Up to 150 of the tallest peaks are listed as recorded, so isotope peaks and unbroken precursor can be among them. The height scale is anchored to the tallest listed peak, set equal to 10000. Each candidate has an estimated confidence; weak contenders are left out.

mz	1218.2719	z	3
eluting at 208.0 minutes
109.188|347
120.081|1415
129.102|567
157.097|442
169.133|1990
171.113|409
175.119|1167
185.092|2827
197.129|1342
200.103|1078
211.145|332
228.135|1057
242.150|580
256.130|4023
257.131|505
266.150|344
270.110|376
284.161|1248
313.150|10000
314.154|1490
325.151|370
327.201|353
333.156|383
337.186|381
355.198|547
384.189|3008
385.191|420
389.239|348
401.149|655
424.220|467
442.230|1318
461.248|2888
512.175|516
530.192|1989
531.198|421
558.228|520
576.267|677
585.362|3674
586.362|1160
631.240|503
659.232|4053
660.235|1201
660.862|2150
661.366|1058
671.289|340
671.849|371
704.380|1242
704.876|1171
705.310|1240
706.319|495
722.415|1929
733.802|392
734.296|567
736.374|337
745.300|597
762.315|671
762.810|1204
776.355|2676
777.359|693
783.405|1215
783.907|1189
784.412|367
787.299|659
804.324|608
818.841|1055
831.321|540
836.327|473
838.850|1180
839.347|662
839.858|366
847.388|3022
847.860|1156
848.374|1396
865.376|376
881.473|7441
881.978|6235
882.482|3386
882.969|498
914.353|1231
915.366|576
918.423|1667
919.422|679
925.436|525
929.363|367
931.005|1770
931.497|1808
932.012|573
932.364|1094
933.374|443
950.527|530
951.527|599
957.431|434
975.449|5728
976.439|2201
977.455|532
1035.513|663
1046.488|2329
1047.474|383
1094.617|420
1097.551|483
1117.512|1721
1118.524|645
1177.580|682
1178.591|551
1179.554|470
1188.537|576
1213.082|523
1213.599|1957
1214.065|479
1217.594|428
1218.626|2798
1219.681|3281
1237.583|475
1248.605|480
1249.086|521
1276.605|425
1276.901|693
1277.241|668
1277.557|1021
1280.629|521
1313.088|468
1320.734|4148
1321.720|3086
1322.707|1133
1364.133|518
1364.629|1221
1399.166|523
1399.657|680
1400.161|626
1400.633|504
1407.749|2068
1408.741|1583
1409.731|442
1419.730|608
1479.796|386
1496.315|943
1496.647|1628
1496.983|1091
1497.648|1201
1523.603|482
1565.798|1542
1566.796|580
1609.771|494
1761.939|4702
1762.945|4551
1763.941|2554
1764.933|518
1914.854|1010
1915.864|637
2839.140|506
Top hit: GAGFNQNN(deam)GAGSENFGLGVVPVSASPSSVEVHPVLEK, 0.60; GAGFN(deam)QNNGAGSENFGLGVVPVSASPSSVEVHPVLEK, 0.15; GAGFNQN(deam)NGAGSENFGLGVVPVSASPSSVEVHPVLEK, 0.10; GAGFNQ(deam)NNGAGSENFGLGVVPVSASPSSVEVHPVLEK, 0.10
Localization is not certain.
Organism: Homo sapiens
Measured neutral mass: 3651.794 Da
Peak annotations, taking the likeliest candidate: 389.239 is y3; 585.362 is y5; 722.415 is y6; 950.527 is y8; 1320.734 is y12; 660.862 is y12 2+; 1407.749 is y13; 704.380 is y13 2+; 1565.798 is y15; 783.405 is y15 2+; 1761.939 is y17; 881.473 is y17 2+; 931.005 is y18 2+; 333.156 is b4; 804.324 is b8; 1523.603 is b16; 129.102 is y1-H2O; 558.228 is b6-NH3; 671.289 is b7-H2O; 787.299 is b8-NH3; 228.135 is GLG internal; 256.130 is ASP internal; 266.150 is PVS-H2O internal; 284.161 is PVS internal; 327.201 is GLGV internal; 355.198 is PVSA internal; 442.230 is PVSAS internal; 120.081 is immonium F; 257.131 is ASP internal isotope; 586.362 is y5 isotope; 661.366 is y12 2+ isotope; 704.876 is y13 2+ isotope; 783.907 is y15 2+ isotope; 784.412 is y15 2+ 2nd isotope; 881.978 is y17 2+ isotope; 882.482 is y17 2+ 2nd isotope; 951.527 is y8 isotope; 1408.741 is y13 isotope; 1566.796 is y15 isotope; 1762.945 is y17 isotope; 1763.941 is y17 2nd isotope; 1764.933 is y17 3rd isotope

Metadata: Organism of origin: Homo sapiens. Conditions of this sample: material: cell line; strain: SKOV3IP1. The digesting enzyme was trypsin. Fragment ions were generated by HCD.